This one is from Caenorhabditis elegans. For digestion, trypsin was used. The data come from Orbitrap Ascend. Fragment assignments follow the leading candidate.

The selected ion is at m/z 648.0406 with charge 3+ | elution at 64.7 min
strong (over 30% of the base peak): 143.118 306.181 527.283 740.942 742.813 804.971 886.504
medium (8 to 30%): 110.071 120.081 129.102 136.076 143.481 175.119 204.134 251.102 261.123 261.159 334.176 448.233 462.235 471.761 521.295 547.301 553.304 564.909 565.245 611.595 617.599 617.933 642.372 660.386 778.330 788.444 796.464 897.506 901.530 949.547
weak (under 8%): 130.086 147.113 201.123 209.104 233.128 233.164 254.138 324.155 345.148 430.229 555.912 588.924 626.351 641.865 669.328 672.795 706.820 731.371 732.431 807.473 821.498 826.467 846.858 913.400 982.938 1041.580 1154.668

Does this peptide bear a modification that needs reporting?
Yes. On the peptide: carbamidomethylation on the N-terminus and carbamidomethylation on C14.

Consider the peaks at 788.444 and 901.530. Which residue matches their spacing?
Peak-to-peak difference 113.086; matches leucine or isoleucine (L/I), residue mass 113.084.

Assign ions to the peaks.
mz,ion
175.12,y1 +R
448.23,y3 +IC[+57.0215]
547.30,y4 +V
660.39,y5 +L
788.44,y6 +Q
901.53,y7 +L
740.94,y12²⁺
804.97,y13²⁺ +Q
886.50,y14²⁺ +Y
334.18,b2 +[+57.0215]-IY
462.24,b3 +Q
471.76,b7²⁺
1041.58,b8 +V
521.30,b8²⁺
1154.67,b9 +L
641.87,b10²⁺ +Q
732.43,y12-NH3²⁺
796.46,y13-NH3²⁺
143.12,a1
306.18,a2
136.08,imm. Y

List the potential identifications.
[+57.0215]-IYQPLRNVLQLVIC[+57.0215]R
Est. probability: 85%

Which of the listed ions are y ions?
y1, y3, y4, y5, y6, y7, y12, y13 and y14.

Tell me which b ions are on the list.
b2, b3, b7, b8, b9 and b10.